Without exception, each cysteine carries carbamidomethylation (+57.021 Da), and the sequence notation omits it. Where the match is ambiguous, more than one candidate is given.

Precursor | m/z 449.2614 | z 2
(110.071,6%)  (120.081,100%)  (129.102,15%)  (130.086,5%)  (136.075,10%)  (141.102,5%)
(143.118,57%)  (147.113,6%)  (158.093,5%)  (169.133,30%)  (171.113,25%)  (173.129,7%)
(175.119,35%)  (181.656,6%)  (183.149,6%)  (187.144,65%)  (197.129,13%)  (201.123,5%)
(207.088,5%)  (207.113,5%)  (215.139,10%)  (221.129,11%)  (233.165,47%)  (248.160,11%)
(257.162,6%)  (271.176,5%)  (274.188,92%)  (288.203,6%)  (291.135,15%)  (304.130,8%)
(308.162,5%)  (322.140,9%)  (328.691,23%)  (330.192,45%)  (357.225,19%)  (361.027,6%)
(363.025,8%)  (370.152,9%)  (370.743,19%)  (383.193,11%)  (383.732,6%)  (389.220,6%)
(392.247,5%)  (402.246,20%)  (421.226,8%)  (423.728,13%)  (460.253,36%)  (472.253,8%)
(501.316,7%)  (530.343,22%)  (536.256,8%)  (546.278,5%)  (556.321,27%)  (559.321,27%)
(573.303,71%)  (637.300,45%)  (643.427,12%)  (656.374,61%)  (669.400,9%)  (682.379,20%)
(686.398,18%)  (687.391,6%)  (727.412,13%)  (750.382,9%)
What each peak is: {"274.188": "y2", "656.374": "y6", "143.118": "a2", "460.253": "y4", "175.119": "y1", "559.321": "y5", "171.113": "b2", "328.691": "y6^2+", "727.412": "y7", "383.193": "int. PVAD", "257.162": "y2-NH3", "158.093": "y1-NH3"}
Suggested sequence: GLAPVADVR
Match probability: 0.99
Chemical formula: C39H68N12O12
Calculated monoisotopic mass: 896.5080 Da
Bond coverage: 6 of 8
Protein: Urease subunit alpha (ureC, P9WFF1)
Residues: 520-528
Observed mass: 896.508 Da

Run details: Organism(s): Mycobacterium tuberculosis H37Rv. Proteins were proteolysed with trypsin. The peptides were measured on Orbitrap Eclipse.